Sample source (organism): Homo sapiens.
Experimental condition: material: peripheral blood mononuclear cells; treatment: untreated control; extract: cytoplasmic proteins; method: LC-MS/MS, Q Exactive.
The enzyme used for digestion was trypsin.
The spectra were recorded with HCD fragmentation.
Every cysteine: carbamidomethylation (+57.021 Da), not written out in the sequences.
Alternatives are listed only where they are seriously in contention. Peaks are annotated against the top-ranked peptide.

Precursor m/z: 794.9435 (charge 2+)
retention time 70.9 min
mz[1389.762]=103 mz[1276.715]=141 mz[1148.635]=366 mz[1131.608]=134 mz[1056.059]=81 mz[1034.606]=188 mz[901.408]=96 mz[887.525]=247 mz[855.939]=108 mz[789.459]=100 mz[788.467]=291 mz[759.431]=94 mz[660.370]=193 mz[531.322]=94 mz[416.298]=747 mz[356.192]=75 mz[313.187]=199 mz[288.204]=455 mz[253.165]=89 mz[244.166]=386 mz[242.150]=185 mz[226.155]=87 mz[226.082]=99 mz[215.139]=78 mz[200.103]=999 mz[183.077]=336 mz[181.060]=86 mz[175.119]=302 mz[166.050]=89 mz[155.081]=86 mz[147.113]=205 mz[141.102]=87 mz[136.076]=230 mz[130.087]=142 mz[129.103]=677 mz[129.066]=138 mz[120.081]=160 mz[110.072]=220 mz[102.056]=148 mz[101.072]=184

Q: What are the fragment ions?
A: 147.113 is y1+ +K, 416.298 is y3+ +LR, 531.322 is y4+ +D, 660.370 is y5+ +E, 788.467 is y6+ +K, 887.525 is y7+ +V, 1034.606 is y8+ +F, 1148.635 is y9+ +N, 1276.715 is y10+ +Q, 1389.762 is y11+ +L, 759.431 is y12++ +Q, 200.103 is b2+ +AQ, 313.187 is b3+ +L, 129.103 is y1-H2O+, 130.087 is y1-NH3+, 1131.608 is y9-NH3+, 183.077 is b2-NH3+, 242.150 is int(QL), 356.192 is int(LQN), 101.072 is imm Q, 102.056 is imm E, 120.081 is imm F

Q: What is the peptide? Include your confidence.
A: AQLQNFVKEDLRK
Probability correct: 99%

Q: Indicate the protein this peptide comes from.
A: Arf-GAP with coiled-coil, ANK repeat and PH domain-containing protein 2 (ACAP2, Q15057), residues 107 to 119.

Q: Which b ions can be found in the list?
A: b2 and b3.

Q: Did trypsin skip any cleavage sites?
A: Number missed: 2, directly after K8 and R12.